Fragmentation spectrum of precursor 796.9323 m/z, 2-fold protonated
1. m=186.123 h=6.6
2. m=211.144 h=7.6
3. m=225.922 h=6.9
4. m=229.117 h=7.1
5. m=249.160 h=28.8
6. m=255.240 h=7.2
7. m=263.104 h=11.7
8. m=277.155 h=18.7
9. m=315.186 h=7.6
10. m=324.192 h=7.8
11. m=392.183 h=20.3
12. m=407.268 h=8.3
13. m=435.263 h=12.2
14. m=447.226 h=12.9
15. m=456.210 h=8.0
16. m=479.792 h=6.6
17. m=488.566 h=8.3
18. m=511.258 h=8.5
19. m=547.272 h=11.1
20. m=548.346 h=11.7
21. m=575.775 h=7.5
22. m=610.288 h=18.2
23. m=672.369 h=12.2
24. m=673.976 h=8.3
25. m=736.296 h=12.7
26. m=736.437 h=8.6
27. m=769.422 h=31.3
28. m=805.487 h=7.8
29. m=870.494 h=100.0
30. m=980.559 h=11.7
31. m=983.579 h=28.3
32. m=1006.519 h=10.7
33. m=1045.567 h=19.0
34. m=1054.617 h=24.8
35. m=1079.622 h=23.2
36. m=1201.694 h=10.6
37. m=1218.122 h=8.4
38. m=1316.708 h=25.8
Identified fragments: y5 (547.27), y8 (870.49), y9 (983.58), y10 (1054.62), y11 (1201.69), y12 (1316.71), b2 (277.16), b3 (392.18), b5 (610.29), a2 (249.16), internal IP (211.14), internal LD (229.12), internal DF (263.10), internal LDFA (447.23)
Assignment: YLDFAIPILESSPK [good]
Mods: none
Chemical formula: C76H117N15O22
Theoretical neutral mass: 1591.8498 Da
Precursor mass error: +0.2 ppm
Share of listed intensity explained: 56%
Bonds covered: 6 of 13
Protein match: tRNA ligase (TRL1, P09880)
Observed mass: 1591.850 Da
Order not fixed by the main ion series: Y1-L2, P7-L9, E10-K14

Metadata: Derived from Saccharomyces cerevisiae. Sample details: material: affinity pull-down eluate. Digestion enzyme: trypsin. These spectra were measured on Orbitrap Fusion Lumos. These are deconvoluted peaks, so an ion of higher charge, the precursor included, can appear at its 1+ m/z.